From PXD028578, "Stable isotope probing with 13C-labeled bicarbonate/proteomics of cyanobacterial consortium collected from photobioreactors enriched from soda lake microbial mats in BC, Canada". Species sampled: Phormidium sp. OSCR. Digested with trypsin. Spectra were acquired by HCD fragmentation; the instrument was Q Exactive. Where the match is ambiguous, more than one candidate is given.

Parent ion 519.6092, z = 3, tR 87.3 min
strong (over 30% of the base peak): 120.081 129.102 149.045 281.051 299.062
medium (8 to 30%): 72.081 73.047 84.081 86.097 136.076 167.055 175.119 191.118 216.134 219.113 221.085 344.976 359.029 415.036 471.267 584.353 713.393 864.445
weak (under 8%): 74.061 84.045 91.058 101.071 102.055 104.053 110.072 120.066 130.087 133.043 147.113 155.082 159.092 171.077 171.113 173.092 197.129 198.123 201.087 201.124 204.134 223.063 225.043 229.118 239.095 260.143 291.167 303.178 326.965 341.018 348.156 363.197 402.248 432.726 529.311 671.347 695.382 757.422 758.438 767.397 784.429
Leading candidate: SKFAMKPGLSFSEK
ID confidence: 90%
Theoretical neutral mass: 1555.8069 Da | Precursor mass error: -0.7 ppm | Matched intensity: 32% | Backbone bonds with an ion: 4 of 13 | Stretches of unproven order: S1-K2, F3-K6, G8-E13
Fragment matches:
y1(2+) 74.061
immonium E-H2O 84.045
immonium K-NH3 84.081
immonium L/I 86.097
immonium E 102.055
immonium M 104.053
immonium F 120.081
y1-H2O 129.102
y1-NH3 130.087
y1 147.113
y3-H2O(2+) 173.092
b2-H2O 198.123
b2 216.134
y8(2+) 432.726
y12(2+) 671.347
y7 767.397
y8 864.445